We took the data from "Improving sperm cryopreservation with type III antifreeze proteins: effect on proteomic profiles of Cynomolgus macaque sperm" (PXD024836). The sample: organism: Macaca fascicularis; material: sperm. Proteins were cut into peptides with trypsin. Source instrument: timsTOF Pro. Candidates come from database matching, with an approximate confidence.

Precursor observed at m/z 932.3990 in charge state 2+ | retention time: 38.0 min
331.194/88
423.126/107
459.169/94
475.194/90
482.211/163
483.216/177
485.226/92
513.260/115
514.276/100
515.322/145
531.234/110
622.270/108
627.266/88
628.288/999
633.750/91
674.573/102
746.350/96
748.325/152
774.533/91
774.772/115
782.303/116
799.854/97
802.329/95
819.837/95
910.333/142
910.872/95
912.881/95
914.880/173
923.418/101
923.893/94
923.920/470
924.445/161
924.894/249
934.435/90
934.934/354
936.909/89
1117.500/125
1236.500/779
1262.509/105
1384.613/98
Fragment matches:
y3+ +FC[Carbamidomethyl]R 482.211
y9+ 1236.500
y13++ 819.837
b5+ 513.260
b6+ +D 628.288
b11++ 627.266
parent-NH3++ 923.893
ID: PQSLSDPNNYHEFC[Carbamidomethyl]R
Confidence: 0.70
Runners-up: -